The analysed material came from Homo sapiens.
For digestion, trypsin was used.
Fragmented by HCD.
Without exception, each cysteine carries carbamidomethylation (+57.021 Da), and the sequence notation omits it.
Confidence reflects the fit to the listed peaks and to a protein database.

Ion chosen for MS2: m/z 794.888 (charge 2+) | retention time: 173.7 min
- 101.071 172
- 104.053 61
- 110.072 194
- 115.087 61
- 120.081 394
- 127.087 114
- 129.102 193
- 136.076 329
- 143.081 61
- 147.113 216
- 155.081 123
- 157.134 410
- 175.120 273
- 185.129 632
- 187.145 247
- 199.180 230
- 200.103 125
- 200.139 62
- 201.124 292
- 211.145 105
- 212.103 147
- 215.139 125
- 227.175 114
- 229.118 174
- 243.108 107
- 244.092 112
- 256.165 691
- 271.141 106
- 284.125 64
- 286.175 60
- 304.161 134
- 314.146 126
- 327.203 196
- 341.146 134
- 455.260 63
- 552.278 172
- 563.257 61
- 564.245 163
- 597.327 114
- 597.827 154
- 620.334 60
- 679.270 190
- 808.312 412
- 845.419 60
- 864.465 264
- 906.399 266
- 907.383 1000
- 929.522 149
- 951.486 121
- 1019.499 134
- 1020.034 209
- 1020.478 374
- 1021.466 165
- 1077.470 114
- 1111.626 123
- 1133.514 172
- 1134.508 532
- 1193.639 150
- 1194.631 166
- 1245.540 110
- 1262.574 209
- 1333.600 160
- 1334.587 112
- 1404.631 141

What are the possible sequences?
ALAAQNIVEDMEQ(+0.98)R (confident)

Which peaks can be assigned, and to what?
101.07 (immonium Q), 104.05 (immonium M), 115.09 (AA-CO internal), 143.08 (AA internal), 157.13 (a2), 175.12 (y1), 185.13 (b2), 200.10 (AQ internal), 201.12 (VE-CO internal), 229.12 (VE internal), 243.11 (QN internal), 256.17 (b3), 271.14 (AAQ internal), 304.16 (y2), 314.15 (AQN internal), 327.20 (b4), 455.26 (b5), 552.28 (b6-NH3), 564.25 (y4), 679.27 (y5), 808.31 (y6), 907.38 (y7), 1020.48 (y8), 1134.51 (y9), 1245.54 (y10-NH3), 1262.57 (y10), 1333.60 (y11), 1404.63 (y12)

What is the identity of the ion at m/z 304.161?
m/z 304.161 is identified as y2, representing the last 2 residues (QR), charge 1+.

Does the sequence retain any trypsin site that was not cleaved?
Missed sites: 0.

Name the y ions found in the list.
y1, y2, y4, y5, y6, y7, y8, y9, y10, y11 and y12.

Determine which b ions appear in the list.
b2, b3, b4 and b5.